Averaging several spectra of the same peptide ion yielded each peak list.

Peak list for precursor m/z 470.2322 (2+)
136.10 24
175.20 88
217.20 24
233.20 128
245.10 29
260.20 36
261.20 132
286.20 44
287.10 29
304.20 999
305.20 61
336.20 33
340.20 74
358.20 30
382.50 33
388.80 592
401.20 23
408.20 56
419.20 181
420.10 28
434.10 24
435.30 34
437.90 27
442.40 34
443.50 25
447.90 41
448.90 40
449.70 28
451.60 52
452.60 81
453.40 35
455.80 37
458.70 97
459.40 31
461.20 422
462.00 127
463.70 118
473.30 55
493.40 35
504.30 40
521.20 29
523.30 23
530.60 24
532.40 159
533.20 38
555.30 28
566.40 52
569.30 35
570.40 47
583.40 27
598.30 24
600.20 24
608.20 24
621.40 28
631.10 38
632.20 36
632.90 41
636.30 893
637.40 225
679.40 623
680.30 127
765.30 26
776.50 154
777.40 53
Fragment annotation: 304.20 -> y2, 636.30 -> b5, 679.40 -> y5, 388.80 -> y6(2+), 461.20 -> precursor-H2O(2+), 637.40 -> b5 isotope, 419.20 -> y3, 532.40 -> y4, 776.50 -> y6, 261.20 -> b2, 233.20 -> a2, 680.30 -> y5 isotope, 175.20 -> y1, 408.20 -> b3, 777.40 -> y6 isotope, 286.20 -> y2-H2O, 420.10 -> y3 isotope, 765.30 -> b6, 401.20 -> y3-H2O
Candidate: YPFLDER (prob. 99%)
PTMs: none
Molecular formula: C44H62N10O13
Monoisotopic mass: 938.4498 Da
Share of listed intensity explained: 73%
Protein match: Asparagine synthetase domain-containing protein C4F6.11c (SPBC4F6.11c, O74397)
Species: Schizosaccharomyces pombe

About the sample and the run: The sample was taken from Schizosaccharomyces pombe. Fragmentation method: CID. Fragment m/z values are accurate only to about 0.5.